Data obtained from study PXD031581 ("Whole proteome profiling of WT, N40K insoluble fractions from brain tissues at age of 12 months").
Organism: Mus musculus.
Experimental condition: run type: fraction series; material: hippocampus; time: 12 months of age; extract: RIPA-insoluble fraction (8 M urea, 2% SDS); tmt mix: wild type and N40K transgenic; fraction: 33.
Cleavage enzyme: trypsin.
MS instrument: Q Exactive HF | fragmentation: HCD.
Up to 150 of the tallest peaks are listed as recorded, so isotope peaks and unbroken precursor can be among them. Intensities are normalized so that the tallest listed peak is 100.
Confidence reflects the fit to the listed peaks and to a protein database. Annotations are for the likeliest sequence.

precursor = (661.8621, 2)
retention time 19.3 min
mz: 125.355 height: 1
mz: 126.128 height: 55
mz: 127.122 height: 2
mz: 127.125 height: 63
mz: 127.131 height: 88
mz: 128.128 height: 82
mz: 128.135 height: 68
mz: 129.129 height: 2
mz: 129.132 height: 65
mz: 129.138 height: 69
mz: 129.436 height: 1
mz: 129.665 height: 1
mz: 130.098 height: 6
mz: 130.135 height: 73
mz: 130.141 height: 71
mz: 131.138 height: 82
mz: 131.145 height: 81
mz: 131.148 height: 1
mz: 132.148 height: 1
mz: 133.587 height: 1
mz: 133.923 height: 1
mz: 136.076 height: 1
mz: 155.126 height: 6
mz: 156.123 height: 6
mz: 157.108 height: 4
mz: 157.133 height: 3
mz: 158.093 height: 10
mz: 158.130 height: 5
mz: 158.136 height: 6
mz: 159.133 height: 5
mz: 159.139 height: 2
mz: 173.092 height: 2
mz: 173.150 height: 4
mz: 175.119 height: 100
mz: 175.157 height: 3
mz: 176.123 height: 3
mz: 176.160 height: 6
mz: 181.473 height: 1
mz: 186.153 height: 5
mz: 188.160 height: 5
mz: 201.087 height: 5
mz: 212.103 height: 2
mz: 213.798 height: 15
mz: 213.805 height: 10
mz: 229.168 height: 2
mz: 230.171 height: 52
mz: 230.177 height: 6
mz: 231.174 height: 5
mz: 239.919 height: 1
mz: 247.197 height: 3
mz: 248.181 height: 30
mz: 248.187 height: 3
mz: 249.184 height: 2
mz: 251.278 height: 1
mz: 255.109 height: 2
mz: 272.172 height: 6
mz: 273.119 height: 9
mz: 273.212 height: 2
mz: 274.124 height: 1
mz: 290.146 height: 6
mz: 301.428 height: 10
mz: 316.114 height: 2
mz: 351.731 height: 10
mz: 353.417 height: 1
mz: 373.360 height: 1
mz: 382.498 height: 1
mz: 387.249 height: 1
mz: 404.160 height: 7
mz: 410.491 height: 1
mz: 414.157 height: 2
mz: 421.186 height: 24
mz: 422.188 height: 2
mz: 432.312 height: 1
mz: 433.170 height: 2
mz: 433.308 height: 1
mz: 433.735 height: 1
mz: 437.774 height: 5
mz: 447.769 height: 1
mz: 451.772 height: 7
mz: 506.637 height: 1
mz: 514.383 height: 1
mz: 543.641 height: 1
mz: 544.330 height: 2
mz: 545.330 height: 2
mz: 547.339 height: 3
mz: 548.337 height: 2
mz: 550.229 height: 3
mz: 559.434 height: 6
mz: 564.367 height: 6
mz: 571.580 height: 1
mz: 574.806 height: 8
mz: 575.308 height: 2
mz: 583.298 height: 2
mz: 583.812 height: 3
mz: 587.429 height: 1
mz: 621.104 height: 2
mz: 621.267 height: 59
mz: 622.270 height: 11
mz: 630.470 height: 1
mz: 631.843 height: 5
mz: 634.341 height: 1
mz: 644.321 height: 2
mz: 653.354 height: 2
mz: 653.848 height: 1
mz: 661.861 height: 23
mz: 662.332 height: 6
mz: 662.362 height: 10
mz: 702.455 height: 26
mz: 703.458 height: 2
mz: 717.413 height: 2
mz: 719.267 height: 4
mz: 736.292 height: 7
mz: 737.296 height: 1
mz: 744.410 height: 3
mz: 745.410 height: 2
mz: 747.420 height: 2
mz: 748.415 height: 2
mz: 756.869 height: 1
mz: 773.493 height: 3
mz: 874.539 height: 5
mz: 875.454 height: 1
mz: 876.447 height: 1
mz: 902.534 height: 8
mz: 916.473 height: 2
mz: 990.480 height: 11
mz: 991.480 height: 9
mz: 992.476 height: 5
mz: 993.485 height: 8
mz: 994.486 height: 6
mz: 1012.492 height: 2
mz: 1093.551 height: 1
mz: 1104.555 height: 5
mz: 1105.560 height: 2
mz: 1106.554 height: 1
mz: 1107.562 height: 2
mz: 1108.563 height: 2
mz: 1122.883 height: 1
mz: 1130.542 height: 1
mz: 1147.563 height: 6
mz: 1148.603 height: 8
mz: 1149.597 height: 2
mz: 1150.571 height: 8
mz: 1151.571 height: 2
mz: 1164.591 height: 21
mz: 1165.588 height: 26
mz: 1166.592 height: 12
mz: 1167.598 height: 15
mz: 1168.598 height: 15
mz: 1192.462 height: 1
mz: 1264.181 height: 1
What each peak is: 175.119 [y1] | 127.131 [reporter] | 131.138 [reporter] | 128.128 [reporter] | 131.145 [reporter] | 130.135 [reporter] | 130.141 [reporter] | 129.138 [reporter] | 128.135 [reporter] | 129.132 [reporter] | 127.125 [reporter] | 621.267 [y5] | 126.128 [reporter] | 230.171 [cleaved tag] | 702.455 [b2] | 421.186 [y3] | 661.861 [parent++] | 622.270 [y5 13C] | 662.362 [parent++ 13C] | 158.093 [y1-NH3] | 273.119 [y2-NH3] | 574.806 [b6++] | 1148.603 [b6] | 902.534 [b4] | 736.292 [y6] | 451.772 [b4++] | 404.160 [y3-NH3] | 290.146 [y2] | 559.434 [a1] | 231.174 [cleaved tag 13C] | 874.539 [a4] | 201.087 [internal-AE] | 157.108 [y1-H2O] | 719.267 [y6-NH3] | 773.493 [b3] | 550.229 [y4] | 176.123 [y1 13C] | 127.122 [reporter] | 316.114 [internal-DAE] | 703.458 [b2 13C] | 173.092 [internal-AE-CO] | 575.308 [b6++ 13C] | 653.354 [parent-NH3++] | 422.188 [y3 13C] | 129.129 [reporter] | 1149.597 [b6 13C] | 131.148 [reporter] | 737.296 [y6 13C] | 274.124 [y2-NH3 13C] | 132.148 [reporter 13C] | 587.429 [b1]
Match: [TMT6plex]-K[TMT6plex]DAEMDR (very strong)
Modified residues: a TMT 6/10/11-plex tag on the N-terminus and a TMT 6/10/11-plex tag on K1 | Chemical formula: C49[13C]8H97N13[15N]2O18S | Intensity explained: 75% | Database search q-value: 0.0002 | Observed mass: 1321.710 Da